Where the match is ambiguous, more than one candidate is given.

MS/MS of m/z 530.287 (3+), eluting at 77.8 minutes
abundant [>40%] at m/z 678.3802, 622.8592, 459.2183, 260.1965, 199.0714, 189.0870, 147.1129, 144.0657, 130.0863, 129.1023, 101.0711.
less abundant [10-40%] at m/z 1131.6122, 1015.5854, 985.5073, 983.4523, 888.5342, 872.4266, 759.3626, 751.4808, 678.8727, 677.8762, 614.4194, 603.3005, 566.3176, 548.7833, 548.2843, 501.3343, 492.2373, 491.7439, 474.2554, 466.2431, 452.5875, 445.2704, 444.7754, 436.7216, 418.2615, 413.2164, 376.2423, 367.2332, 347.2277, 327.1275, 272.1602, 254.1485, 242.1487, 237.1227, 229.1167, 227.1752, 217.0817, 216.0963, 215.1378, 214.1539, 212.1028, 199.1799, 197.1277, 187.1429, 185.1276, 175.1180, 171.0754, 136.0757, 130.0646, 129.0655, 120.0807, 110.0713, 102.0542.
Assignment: DTQLNEHHLQLLK (very high, 99%)
Elemental formula: C69H113N21O22
Share of listed intensity explained: 55%
Backbone bonds with an ion: 10 of 12
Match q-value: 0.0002
From protein: Uncharacterized protein YLR283W, mitochondrial (YLR283W, Q05867)
Species: Saccharomyces cerevisiae
Order not fixed by the main ion series: D1-T2, N5-E6
What each peak is: 101.0711 -> imm(Q); 102.0542 -> imm(E); 110.0713 -> imm(H); 129.1023 -> y1-H2O; 130.0863 -> y1-NH3; 147.1129 -> y1; 187.1429 -> y3++; 189.0870 -> a2; 199.0714 -> b2-H2O; 199.1799 -> int. LL-CO; 214.1539 -> int. QL-CO; 217.0817 -> b2; 227.1752 -> int. LL; 242.1487 -> int. QL; 260.1965 -> y2; 327.1275 -> b3-H2O; 376.2423 -> y6++; 444.7754 -> y7++; 501.3343 -> y4; 566.3176 -> y9++; 614.4194 -> y5; 622.8592 -> y10++; 677.8762 -> y11-H2O++; 678.3802 -> y11-NH3++; 751.4808 -> y6; 888.5342 -> y7; 1131.6122 -> y9

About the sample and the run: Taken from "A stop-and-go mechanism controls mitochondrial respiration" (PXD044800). The sample was prepared from Saccharomyces cerevisiae. Protease: trypsin. Source instrument: Orbitrap Exploris 480.